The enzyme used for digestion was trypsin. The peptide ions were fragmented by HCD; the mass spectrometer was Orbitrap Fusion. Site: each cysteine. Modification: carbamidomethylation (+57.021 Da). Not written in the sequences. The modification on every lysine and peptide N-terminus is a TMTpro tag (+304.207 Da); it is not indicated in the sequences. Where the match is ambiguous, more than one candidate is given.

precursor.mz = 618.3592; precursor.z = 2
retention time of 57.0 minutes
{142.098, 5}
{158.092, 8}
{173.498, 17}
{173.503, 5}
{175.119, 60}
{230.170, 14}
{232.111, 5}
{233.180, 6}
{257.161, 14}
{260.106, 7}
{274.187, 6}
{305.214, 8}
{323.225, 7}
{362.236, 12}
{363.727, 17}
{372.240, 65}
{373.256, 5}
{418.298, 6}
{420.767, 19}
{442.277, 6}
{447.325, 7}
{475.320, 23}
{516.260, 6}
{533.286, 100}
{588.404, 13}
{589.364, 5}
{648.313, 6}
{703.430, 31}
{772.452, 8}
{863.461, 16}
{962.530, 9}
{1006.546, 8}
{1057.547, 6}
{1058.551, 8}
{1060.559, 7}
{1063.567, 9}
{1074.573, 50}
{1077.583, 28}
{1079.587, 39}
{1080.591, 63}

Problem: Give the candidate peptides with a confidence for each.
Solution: GIIDCVVR - 0.99

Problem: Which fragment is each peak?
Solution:
  158.092 y1-NH3
  175.119 y1
  232.111 int. CV-CO
  257.161 y2-NH3
  260.106 int. CV
  274.187 y2
  305.214 tag ion
  362.236 b1
  373.256 y3
  447.325 a2
  475.320 b2
  516.260 y4-NH3
  533.286 y4
  588.404 b3
  648.313 y5
  703.430 b4
  863.461 b5
  962.530 b6